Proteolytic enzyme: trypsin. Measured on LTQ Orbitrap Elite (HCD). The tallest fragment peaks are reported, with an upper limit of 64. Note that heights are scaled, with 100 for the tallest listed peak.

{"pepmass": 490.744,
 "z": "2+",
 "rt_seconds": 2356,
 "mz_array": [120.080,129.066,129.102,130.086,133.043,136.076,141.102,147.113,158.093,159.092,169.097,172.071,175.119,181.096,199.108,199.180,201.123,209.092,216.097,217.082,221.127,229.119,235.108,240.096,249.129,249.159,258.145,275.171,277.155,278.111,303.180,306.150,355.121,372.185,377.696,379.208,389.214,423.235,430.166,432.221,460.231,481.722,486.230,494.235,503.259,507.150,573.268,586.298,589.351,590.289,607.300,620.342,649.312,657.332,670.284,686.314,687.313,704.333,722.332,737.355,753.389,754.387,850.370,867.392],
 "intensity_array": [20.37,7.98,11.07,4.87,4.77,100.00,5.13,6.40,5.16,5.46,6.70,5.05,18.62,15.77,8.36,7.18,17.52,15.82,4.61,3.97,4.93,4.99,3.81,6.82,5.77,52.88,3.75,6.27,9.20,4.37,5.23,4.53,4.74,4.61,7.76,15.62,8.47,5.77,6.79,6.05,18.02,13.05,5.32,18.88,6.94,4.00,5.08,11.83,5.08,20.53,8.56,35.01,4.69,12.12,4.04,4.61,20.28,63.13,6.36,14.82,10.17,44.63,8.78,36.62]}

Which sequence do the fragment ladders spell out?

The 2+ precursor ion, m/z 490.744, has neutral mass 979.473 Da.

The y series goes from the C-terminus, and its starting value is water plus a proton (19.018):
y1 147.113: +128.095 = K
y2 275.171: +128.058 = Q
y3 389.214: +114.043 = N
y4 503.259: +114.045 = N
y5 590.289: +87.030 = S
y6 704.333: +114.044 = N
y7 867.392: +163.059 = Y
Final y -> MH+: 113.09 = L/I

The matched peptide is IYNSNNQK, calculated mass 979.472 Da. Caveat: nothing in these steps tells L from I.

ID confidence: confident, 99%
Peak labels:
y1	147.113
y2	275.171
y3	389.214
y4	503.259
y5	590.289
y6	704.333
y7	867.392
b2	277.155
y1-H2O	129.102
y1-NH3	130.086
y2-NH3	258.145
y3-NH3	372.185
y4-NH3	486.230
y5-NH3	573.268
y6-H2O	686.314
y6-NH3	687.313
y7-NH3	850.370
a2	249.159
int. YN	278.111
int. NSNN	430.166
imm(Y)	136.076